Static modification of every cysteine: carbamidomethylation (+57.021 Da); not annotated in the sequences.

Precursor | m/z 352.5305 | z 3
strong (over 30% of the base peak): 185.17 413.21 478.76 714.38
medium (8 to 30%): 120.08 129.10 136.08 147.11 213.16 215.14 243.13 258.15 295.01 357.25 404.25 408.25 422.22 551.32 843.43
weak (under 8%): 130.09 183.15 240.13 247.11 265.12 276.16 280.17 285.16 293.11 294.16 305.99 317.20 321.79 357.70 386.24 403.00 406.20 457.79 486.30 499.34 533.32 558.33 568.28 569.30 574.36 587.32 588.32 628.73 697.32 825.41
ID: VIEYFKEK - 99%
PTMs: none
Elemental formula: C51H78N10O14
Theoretical neutral mass: 1054.5699 Da
Matched intensity: 87%
Backbone bonds with an ion: 7 of 7
Protein: Mini-chromosome maintenance complex-binding protein (MCMBP, Q9BTE3)
Position in protein: 32-39
Measured neutral mass: 1054.570 Da
Stretches of unproven order: none
Annotated peaks:
m/z 120.08: imm F
m/z 129.10: y1-H2O
m/z 130.09: y1-NH3
m/z 136.08: imm Y
m/z 147.11: y1
m/z 185.17: a2
m/z 213.16: b2
m/z 215.14: internal IE-CO
m/z 243.13: internal IE
m/z 258.15: y2-H2O
m/z 265.12: internal EY-CO
m/z 276.16: y2
m/z 293.11: internal EY
m/z 357.70: y5^2
m/z 386.24: y3-H2O
m/z 404.25: y3
m/z 406.20: internal IEY
m/z 413.21: y6-H2O^2
m/z 422.22: y6^2
m/z 478.76: y7^2
m/z 533.32: y4-H2O
m/z 551.32: y4
m/z 568.28: internal EYFK
m/z 714.38: y5
m/z 825.41: y6-H2O
m/z 843.43: y6

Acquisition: This sample is of Homo sapiens origin. For digestion, trypsin was used. Peptides were fragmented with HCD.